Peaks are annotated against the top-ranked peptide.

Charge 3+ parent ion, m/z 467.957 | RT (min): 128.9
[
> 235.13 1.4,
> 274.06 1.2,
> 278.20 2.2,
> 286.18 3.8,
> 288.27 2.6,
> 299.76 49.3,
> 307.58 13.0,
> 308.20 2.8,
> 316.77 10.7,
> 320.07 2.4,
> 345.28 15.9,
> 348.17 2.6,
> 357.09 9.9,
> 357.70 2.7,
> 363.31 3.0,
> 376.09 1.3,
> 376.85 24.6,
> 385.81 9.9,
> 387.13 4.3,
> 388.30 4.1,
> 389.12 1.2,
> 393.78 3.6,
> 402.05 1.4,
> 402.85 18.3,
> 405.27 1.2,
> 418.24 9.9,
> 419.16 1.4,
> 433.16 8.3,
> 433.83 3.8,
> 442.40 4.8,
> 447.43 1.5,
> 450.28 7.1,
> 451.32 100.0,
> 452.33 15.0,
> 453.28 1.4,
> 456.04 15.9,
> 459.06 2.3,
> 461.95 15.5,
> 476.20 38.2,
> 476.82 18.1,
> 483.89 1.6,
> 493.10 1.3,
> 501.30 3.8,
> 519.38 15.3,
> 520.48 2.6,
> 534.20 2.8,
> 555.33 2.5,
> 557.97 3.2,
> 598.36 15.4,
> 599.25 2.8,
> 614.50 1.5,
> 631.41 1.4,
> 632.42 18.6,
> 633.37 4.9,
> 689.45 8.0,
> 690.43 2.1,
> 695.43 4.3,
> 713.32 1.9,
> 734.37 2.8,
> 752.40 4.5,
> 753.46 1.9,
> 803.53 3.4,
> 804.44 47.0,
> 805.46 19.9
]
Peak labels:
  451.32 y1
  299.76 y2 2+
  804.44 b5
  476.20 b6 2+
  376.85 y4-H2O 2+
  805.46 b5 isotope
  632.42 b3
  402.85 b5 2+
  345.28 b4 2+
  461.95 prec-H2O 3+
  598.36 y2
  519.38 b2
  452.33 y1 isotope
  316.77 b3 2+
  385.81 y4 2+
  418.24 b1
  689.45 b4
  633.37 b3 isotope
  442.40 y5 2+
  752.40 y4-H2O
  695.43 y3-H2O
  501.30 b2-H2O
  599.25 y2 isotope
  520.48 b2 isotope
  690.43 b4 isotope
  753.46 y4-H2O isotope
  419.16 b1 isotope
Suggested sequence: (tmtpro)-ITLGDFK(tmtpro) [99%]
Chemical formula: C53[13C]14H110N10[15N]4O17
Bonds covered: 6 of 6
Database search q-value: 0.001
Protein match: Segment polarity protein dishevelled homolog DVL-2 (DVL2, O14641)
Protein positions: 38-44
Taxon: Homo sapiens
Observed mass: 1400.849 Da

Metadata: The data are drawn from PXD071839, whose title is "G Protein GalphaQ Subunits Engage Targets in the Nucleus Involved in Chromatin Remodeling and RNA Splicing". The biological material was derived from Homo sapiens. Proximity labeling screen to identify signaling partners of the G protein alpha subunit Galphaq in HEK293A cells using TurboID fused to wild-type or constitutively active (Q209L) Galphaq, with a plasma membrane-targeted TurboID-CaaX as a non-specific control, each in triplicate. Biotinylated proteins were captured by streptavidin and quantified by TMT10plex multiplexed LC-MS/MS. Conditions of this sample: strain: HEK293A; material: cells; extract: streptavidin pulldown of biotinylated proteins; multiplexed conditions: Galphaq(Q209L)-TurboID, Galphaq(wild type)-TurboID, TurboID-CaaX control. Digested with trypsin. MS/MS on Orbitrap Fusion, fragmentation by CID. Fragments were measured at unit resolution, so match them within 0.5 m/z.